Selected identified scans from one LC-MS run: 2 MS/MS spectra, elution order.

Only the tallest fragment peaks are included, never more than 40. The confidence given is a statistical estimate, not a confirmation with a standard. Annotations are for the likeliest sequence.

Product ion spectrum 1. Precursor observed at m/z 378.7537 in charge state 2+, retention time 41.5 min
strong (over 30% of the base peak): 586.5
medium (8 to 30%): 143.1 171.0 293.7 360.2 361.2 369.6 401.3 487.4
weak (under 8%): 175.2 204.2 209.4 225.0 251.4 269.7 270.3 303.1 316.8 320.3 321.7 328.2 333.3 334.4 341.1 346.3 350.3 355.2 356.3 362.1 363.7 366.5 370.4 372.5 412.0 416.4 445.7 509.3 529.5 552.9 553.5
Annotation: y2 +GK = 204.2 | y3 +V = 303.1 | y4 +I = 416.4 | y5 +A = 487.4 | y6 +V = 586.5 | y6 2+ = 293.7 | b2 +GL = 171.0 | b3 +V = 270.3 | b6 +AIV = 553.5 | a2 = 143.1 | p-H2O 2+ = 369.6
First choice: GLVAIVGK [95%]

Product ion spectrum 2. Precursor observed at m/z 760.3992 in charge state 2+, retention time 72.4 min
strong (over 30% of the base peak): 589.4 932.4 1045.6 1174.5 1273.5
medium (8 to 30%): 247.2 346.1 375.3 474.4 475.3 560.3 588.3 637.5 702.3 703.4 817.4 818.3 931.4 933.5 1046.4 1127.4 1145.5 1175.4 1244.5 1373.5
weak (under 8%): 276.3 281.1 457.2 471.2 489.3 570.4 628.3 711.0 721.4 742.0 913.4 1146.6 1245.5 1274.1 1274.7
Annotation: y2 +EK = 276.3 | y3 +V = 375.3 | y4 +V = 474.4 | y5 +D = 589.4 | y6 +I = 702.3 | y7 +D = 817.4 | y8 +D = 932.4 | y9 +I = 1045.6 | y10 +E = 1174.5 | y11 +V = 1273.5 | y11 2+ = 637.5 | y12 2+ +F = 711.0 | b2 +VF = 247.2 | b3 +V = 346.1 | b4 +E = 475.3 | b5 +I = 588.3 | b6 +D = 703.4 | b8 +DI = 931.4 | b10 +DV = 1145.5 | b11 +V = 1244.5 | b12 +E = 1373.5 | y11-H2O 2+ = 628.3 | b5-H2O = 570.4 | b8-H2O = 913.4 | b10-H2O = 1127.4 | a5 = 560.3 | y8 isotope = 933.5 | b10 isotope = 1146.6 | y10 isotope = 1175.4 | b11 isotope = 1245.5
First choice: VFVEIDDIDVVEK [99%]

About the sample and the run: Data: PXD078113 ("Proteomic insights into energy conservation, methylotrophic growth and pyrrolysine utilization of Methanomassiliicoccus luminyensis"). The material is from Methanomassiliicoccus luminyensis B10. The sample: strain: B10 (DSM 25720); material: cell pellet; medium: Mpt1 medium with 16.7 mM trimethylamine; setting: anoxic batch culture, H2/CO2 80:20, 37 °C, dark; time: early exponential growth phase; extract: whole-cell protein, SDS-PAGE in-gel digest. Proteins were proteolysed with trypsin. Setup: LTQ Orbitrap, CID. Fragment masses are of low resolution, good to about 0.5 m/z.